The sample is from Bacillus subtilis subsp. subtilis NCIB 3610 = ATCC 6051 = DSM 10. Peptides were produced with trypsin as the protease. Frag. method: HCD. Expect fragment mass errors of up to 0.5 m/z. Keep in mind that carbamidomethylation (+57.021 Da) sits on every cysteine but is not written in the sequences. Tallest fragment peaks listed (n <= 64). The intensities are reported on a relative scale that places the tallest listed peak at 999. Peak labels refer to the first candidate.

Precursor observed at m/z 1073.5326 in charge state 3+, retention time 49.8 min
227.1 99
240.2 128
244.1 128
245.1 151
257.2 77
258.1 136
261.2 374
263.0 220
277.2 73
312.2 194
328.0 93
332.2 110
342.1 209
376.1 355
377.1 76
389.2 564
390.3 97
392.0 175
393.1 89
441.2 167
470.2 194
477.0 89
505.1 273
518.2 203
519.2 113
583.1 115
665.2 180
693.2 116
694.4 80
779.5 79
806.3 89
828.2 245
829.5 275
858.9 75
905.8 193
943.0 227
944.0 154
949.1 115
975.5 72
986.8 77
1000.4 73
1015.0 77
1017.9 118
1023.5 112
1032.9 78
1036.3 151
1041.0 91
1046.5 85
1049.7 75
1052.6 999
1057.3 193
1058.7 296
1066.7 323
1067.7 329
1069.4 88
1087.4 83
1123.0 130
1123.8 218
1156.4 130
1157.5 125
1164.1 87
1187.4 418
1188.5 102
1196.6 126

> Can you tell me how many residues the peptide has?
The peptide has 29 residues.

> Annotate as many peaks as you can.
y3+ 332.2
y4+ 389.2
y5+ 518.2
y6+ 665.2
y7+ 828.2
y9+ 1057.3
y10+ 1156.4
y19++ 1017.9
y20++ 1066.7
y21++ 1123.0
y22++ 1187.4
y27+++ 986.8
b2+ 261.2
b3+ 376.1
b4+ 505.1
b9+ 1087.4
b18++ 975.5
y2-H2O+ 257.2
y2-NH3+ 258.1
b9-H2O+ 1069.4
parent-H2O+++ 1067.7
b3+ isotope 377.1
y4+ isotope 390.3

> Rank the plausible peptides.
LM(ox)DEPEDKLPRPVGADLGLVNDYFEGGQK (99%)